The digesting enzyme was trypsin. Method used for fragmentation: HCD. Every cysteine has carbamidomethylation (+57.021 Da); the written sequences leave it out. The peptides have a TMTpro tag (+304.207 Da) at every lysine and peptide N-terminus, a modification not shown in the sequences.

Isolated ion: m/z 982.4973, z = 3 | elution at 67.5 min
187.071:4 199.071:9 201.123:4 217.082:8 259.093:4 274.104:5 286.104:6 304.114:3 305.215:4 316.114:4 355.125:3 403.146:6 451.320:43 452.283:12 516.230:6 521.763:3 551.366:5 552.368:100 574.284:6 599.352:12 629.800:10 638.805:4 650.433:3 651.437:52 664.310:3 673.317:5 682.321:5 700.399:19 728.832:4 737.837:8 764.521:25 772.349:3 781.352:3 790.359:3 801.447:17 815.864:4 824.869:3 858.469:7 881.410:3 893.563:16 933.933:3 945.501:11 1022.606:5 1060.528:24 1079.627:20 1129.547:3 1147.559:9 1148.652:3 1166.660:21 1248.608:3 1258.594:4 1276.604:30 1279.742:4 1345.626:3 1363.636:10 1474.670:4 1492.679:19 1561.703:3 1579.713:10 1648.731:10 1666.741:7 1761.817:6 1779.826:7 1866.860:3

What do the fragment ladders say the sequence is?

The precursor's neutral mass is 2944.470 Da, given m/z 982.4973 and charge 3+.

y series (read from the C-terminus; start 19.018, water plus a proton):
y1 451.320: +432.302 = K(+304.21)
y2 552.368: +101.048 = T
y3 651.437: +99.069 = V
y4 764.521: +113.084 = L/I
y5 893.563: +129.042 = E
y6 1022.606: +129.043 = E
y7 1079.627: +57.021 = G
y8 1166.660: +87.033 = S
y9 1279.742: +113.082 = L/I
Spacing between the final y ion and MH+: 1665.74 = a stretch that the mass alone does not identify

b series, read from the N-terminus, starting from a proton (1.007):
b1 452.283: +451.276 = F with the terminal +304.21
b2 599.352: +147.069 = F
b3 700.399: +101.047 = T
b4 801.447: +101.048 = T
b5 858.469: +57.022 = G
b6 945.501: +87.032 = S
b7 1060.528: +115.027 = D
b8 1147.559: +87.031 = S
b9 1276.604: +129.045 = E
b10 1363.636: +87.032 = S
b11 1492.679: +129.043 = E
b12 1579.713: +87.034 = S
b13 1666.741: +87.028 = S
b14 1779.826: +113.085 = L/I
b15 1866.860: +87.034 = S

The peptide assignment is FFTTGSDSESESSLSGEELVTK, for which the calculated mass is 2944.469 Da. The ladders do not distinguish L from I.

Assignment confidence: 99%
Ions assigned: 552.368 [y2]; 651.437 [y3]; 451.320 [y1]; 1276.604 [b9]; 764.521 [y4]; 1060.528 [b7]; 1166.660 [y8]; 1079.627 [y7]; 1492.679 [b11]; 700.399 [b3]; 801.447 [b4]; 893.563 [y5]; 599.352 [b2]; 452.283 [b1]; 945.501 [b6]; 1648.731 [b13-H2O]; 1579.713 [b12]; 1363.636 [b10]; 1147.559 [b8]; 199.071 [SE-H2O internal]; 217.082 [SE internal]; 1779.826 [b14]; 1666.741 [b13]; 858.469 [b5]; 286.104 [SES-H2O internal]; 1761.817 [b14-H2O]; 403.146 [SGEE internal]; 1022.606 [y6]; 274.104 [SGE internal]; 187.071 [GE internal]; 259.093 [EE internal]; 201.123 [SL internal]; 1474.670 [b11-H2O]; 305.215 [whole tag]; 1258.594 [b9-H2O]; 316.114 [GEE internal]; 1279.742 [y9]; 1866.860 [b15]; 1561.703 [b12-H2O]; 1345.626 [b10-H2O]; 304.114 [SES internal]; 1148.652 [y8-H2O]; 1248.608 [a9]; 1129.547 [b8-H2O]